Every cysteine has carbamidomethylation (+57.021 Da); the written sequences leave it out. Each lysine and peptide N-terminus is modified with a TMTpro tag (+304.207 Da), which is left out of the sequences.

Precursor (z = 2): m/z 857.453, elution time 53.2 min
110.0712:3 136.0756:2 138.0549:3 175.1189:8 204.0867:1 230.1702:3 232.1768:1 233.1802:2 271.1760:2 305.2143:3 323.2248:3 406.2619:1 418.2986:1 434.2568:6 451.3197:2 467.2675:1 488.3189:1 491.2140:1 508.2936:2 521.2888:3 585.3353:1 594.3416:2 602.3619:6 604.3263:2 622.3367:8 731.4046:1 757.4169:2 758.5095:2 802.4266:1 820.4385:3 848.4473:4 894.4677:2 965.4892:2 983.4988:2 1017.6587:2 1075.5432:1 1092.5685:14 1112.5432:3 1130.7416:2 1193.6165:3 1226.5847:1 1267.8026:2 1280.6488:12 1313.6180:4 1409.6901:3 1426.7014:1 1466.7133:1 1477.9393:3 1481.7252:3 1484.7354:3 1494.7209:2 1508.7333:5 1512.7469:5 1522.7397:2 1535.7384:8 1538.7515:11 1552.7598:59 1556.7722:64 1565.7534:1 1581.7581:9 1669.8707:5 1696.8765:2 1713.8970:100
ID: ESTPTYENSLLR
Probability correct: 0.99
Other possibilities: n/a
Monoisotopic mass: 1712.8906 Da
Cleavages seen: 10 of 11
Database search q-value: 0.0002
Order not fixed by the main ion series: P4-T5
Assigned peaks:
- 1713.90: parent
- 1092.57: y9
- 1280.65: y11
- 622.34: b3
- 175.12: y1
- 434.26: b1
- 602.36: y5
- 848.45: parent-H2O^2+
- 1313.62: b9
- 820.44: b5
- 1193.62: y10
- 1112.54: b7
- 305.21: whole tag
- 521.29: b2
- 983.50: b6
- 894.47: y7
- 594.34: a3
- 136.08: imm. Y
- 604.33: b3-H2O
- 965.49: b6-H2O
- 271.18: y2-NH3
- 731.40: y6
- 1075.54: y9-NH3
- 585.34: y5-NH3
- 406.26: a1
- 802.43: b5-H2O
- 1226.58: b8
- 488.32: y4
- 1426.70: b10
- 491.21: PTYE internal

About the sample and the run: Species of origin: Rattus norvegicus. Recorded for this sample: material: hippocampus; time: aged (70 weeks old at start); tmt mix: ethanol gavage and water gavage rats; fraction: 16. The protease used was trypsin. Acquired on Q Exactive HF.